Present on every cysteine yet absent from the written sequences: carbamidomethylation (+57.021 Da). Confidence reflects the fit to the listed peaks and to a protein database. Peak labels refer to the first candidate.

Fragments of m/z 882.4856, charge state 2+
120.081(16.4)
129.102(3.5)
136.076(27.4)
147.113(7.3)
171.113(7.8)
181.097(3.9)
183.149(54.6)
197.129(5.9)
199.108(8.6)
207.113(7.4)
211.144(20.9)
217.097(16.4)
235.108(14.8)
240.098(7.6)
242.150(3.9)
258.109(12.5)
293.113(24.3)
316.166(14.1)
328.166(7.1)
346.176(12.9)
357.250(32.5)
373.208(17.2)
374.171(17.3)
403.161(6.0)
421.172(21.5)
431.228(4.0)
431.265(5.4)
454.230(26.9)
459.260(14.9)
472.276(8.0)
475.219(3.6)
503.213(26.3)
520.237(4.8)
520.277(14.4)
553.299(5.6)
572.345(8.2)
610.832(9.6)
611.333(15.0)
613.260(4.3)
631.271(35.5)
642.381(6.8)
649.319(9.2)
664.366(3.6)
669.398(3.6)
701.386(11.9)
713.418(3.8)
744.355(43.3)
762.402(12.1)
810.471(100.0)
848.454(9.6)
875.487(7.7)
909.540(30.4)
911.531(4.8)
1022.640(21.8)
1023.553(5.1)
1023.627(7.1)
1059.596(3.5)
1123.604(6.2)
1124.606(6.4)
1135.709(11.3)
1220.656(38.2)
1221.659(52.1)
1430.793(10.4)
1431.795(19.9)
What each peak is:
mz,ion
147.11,y1 +K
373.21,y3 +PE
520.28,y4 +F
649.32,y5 +E
762.40,y6 +I
875.49,y7 +I
1123.60,y9 +TF
1220.66,y10 +P
610.83,y10^2
1430.79,y12 +PI
235.11,b2 +FS
431.23,b4 +VP
129.10,y1-H2O
553.30,y9-H2O^2
217.10,b2-H2O
316.17,b3-H2O
207.11,a2
328.17,int PTF-H2O
346.18,int PTF
374.17,int EFP
459.26,int IPTF
503.21,int EFPE
572.35,int PTFII
669.40,int PIPTFI
701.39,int PTFIIE
120.08,F immonium
1124.61,y9+i
1221.66,y10+i
Proposed sequence: FSVPIPTFIIEFPEK 0.99
Calculated mass: 1762.9546 Da | Mass error: +1.2 ppm | Share of listed intensity explained: 38% | Backbone bonds with an ion: 11 of 14 | Taxon: Dehalobacter restrictus | Precursor neutral mass: 1762.957 Da

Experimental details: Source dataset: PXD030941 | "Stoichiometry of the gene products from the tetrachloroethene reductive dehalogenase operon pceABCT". The analysed material came from Dehalobacter restrictus. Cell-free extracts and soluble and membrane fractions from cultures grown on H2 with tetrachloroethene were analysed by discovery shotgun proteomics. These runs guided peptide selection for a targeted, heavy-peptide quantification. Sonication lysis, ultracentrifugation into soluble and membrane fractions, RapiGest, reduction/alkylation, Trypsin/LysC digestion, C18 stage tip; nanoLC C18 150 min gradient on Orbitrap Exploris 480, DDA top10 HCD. Protease used: trypsin. The mass spectrometer used was Orbitrap Exploris 480, with HCD as the fragmentation method.